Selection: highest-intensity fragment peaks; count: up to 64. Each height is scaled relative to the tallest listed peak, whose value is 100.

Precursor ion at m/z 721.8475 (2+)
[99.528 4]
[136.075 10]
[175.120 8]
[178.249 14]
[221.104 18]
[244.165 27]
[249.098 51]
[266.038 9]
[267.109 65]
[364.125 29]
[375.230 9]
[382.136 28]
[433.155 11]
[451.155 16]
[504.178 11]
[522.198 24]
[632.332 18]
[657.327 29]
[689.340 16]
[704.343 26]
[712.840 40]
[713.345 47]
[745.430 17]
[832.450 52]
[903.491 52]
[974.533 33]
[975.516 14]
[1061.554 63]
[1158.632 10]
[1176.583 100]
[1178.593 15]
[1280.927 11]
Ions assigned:
m/z 175.12: y1 +R
m/z 375.23: y3 +SL
m/z 632.33: y5 +EQ
m/z 745.43: y6 +L
m/z 832.45: y7 +S
m/z 903.49: y8 +A
m/z 974.53: y9 +A
m/z 1061.55: y10 +S
m/z 1176.58: y11 +D
m/z 657.33: y12++ +H
m/z 267.11: b2 +EH
m/z 382.14: b3 +D
m/z 249.10: b2-H2O
m/z 364.13: b3-H2O
m/z 451.16: b4-H2O
m/z 522.20: b5-H2O
m/z 712.84: p-H2O++
m/z 713.35: p-NH3++
ID: EHDSAASLEQSLR
Est. probability: 99%
Not ruled out: none found
Modifications: none
Chemical formula: C58H95N19O24
Calculated monoisotopic mass: 1441.6797 Da
Precursor mass error: +0.5 ppm

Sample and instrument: Recorded for this sample: organism: Saccharomyces cerevisiae. The peptides come from proteins digested with trypsin. The data were collected using HCD fragmentation.